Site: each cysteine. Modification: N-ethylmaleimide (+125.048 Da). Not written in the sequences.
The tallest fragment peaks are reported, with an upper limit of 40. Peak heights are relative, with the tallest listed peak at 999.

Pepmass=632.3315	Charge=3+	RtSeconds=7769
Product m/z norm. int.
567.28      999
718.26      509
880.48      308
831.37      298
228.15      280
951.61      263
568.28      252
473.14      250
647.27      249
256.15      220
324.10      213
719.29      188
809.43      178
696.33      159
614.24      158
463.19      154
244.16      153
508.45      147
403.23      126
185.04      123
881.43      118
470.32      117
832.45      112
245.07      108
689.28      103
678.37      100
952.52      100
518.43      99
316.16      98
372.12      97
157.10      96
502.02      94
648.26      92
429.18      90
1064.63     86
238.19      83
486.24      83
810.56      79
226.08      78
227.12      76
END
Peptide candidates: {"(ac)-NVFDEAILAALEPPEPK": 0.90}
PTMs: acetylation on the N-terminus
Molecular formula: C87H135N19O28
Intensity explained: 80%
Bonds covered: 14 of 16
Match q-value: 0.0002
Measured neutral mass: 1893.973 Da
Order not fixed by the main ion series: P14-E15, P16-K17
Peak labels:
- 244.16: y2
- 470.32: y4
- 567.28: y5
- 696.33: y6
- 809.43: y7
- 880.48: y8
- 951.61: y9
- 1064.63: y10
- 689.28: y13(2+)
- 157.10: b1
- 256.15: b2
- 403.23: b3
- 647.27: b5
- 718.26: b6
- 831.37: b7
- 473.14: b8(2+)
- 508.45: b9(2+)
- 226.08: y2-H2O
- 678.37: y6-H2O
- 238.19: b2-H2O
- 228.15: a2
- 568.28: y5 13C
- 648.26: b5 13C
- 719.29: b6 13C
- 810.56: y7 13C
- 832.45: b7 13C
- 881.43: y8 13C
- 952.52: y9 13C

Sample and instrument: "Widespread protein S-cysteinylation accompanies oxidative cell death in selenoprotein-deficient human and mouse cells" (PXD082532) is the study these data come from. Organisms in this study: Homo sapiens and Mus musculus. The study asks whether disrupting selenocysteine metabolism upstream of GPX4 drives oxidative cell death, measuring protein S-cysteinylation. PSTK-knockout human HT-1080 cells and Txnrd1-knockout mouse Pfa1 cells were treated with or without buthionine sulfoximine to deplete glutathione, in the presence of liproxstatin-1, and cysteinylated, NEM-capped and unmodified cysteines were quantified in the same run. Conditions of this sample: extract: in-gel tryptic digest. The peptides come from proteins digested with trypsin. Note that the data were acquired on Orbitrap Fusion Lumos with HCD fragmentation. Expect fragment mass errors of up to 0.5 m/z.